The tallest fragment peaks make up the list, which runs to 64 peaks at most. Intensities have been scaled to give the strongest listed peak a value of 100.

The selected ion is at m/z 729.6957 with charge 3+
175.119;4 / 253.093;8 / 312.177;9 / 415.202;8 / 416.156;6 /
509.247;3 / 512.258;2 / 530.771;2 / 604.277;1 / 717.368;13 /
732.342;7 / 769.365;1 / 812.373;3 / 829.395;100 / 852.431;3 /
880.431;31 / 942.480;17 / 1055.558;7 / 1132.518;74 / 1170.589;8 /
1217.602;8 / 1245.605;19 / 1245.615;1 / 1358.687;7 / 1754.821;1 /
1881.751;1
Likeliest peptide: FRDNAIYHDILPGYAEHR - 0.99
Chemical formula: C99H143N29O28 | Monoisotopic mass: 2186.0657 Da | Error: -0.2 ppm | Explained intensity: 98% | From protein: Anhydromevalonate phosphate decarboxylase (NVIE_013060, A0A060HPR1) | Protein positions: 292-309 | Organism: Nitrososphaera viennensis | Neutral mass: 2186.065 Da | Stretches of unproven order: F1-I6, G13-Y14, A15-E16
Peak identities:
* 175.119 = y(1)
* 253.093 = internal HD
* 312.177 = y(2)
* 415.202 = y(7)²⁺
* 416.156 = internal YHD
* 509.247 = b(8)²⁺
* 512.258 = y(4)
* 717.368 = b(6)
* 732.342 = y(6)
* 812.373 = y(7)-NH3
* 829.395 = y(7)
* 852.431 = a(7)
* 880.431 = b(7)
* 942.480 = y(8)
* 1055.558 = y(9)
* 1132.518 = b(9)
* 1170.589 = y(10)
* 1217.602 = a(10)
* 1245.605 = b(10)
* 1358.687 = b(11)

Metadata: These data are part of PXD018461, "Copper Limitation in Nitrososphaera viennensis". Source organism: Nitrososphaera viennensis EN76. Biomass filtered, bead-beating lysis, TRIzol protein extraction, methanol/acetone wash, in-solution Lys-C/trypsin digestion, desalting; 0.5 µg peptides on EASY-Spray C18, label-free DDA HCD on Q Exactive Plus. Experimental condition: strain: EN76; material: cells; treatment: copper limitation (TETA chelator); time: 13 days; extract: TRIzol protein extract. Enzyme used for proteolysis: trypsin. Measurements were performed with Q Exactive Plus as the instrument. The software merged each recognised isotope cluster into one peak at charge 1.